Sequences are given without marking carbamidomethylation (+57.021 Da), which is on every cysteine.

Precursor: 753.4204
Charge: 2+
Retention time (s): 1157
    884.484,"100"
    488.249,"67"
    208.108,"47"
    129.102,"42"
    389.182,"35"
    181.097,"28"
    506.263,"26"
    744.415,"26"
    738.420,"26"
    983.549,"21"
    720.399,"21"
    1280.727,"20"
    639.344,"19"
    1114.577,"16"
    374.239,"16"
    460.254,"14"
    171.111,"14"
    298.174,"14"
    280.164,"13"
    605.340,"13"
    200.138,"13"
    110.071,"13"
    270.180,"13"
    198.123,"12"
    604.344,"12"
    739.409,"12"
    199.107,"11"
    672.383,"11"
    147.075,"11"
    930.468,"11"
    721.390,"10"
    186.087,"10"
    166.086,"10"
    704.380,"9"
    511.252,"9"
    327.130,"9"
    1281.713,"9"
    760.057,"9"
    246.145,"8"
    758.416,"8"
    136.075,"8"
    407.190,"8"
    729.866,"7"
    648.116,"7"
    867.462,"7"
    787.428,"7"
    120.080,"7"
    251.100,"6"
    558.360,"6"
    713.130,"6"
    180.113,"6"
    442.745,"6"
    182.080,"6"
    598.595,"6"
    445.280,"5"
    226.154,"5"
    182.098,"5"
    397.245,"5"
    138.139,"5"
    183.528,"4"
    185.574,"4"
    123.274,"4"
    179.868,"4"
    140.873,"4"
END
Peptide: QPPTVVPGGDLAKVQ (almost certain, 99%)
Chemical formula: C67H112N18O21
Mass error: +0.9 ppm
Matched intensity: 53%
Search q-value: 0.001
Precursor neutral mass: 1504.826 Da
Peptide ends: one end was not made by the enzyme
Fragment annotation: 147.08 is y1 | 171.11 is internal-PT-CO | 181.10 is internal-PT-H2O | 182.10 is internal-PT-H2O iso1 | 198.12 is a2 | 199.11 is internal-PT | 200.14 is internal-AK | 208.11 is b2-H2O | 246.15 is y2 | 280.16 is internal-PTV-H2O | 298.17 is internal-PTV | 327.13 is internal-PGGD | 374.24 is y3 | 397.25 is internal-PTVV | 407.19 is b4-NH3 | 442.75 is y9²⁺ | 445.28 is y4 | 506.26 is b5-NH3 | 511.25 is internal-PGGDLA | 558.36 is y5 | 604.34 is b6-H2O | 744.42 is parent-H2O²⁺ | 758.42 is b8-H2O | 787.43 is y8 | 867.46 is y9-NH3 | 884.48 is y9 | 930.47 is b10-H2O | 983.55 is y10 | 1114.58 is b12-H2O | 1280.73 is y13

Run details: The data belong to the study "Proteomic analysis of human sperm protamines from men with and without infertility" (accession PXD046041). Sample from Homo sapiens. The sample: material: sperm; extract: acid-extracted protamines, gel bands of protamine 1 and 2. Peptides were produced with chymotrypsin as the protease. Instrument for these spectra: Orbitrap Fusion Lumos.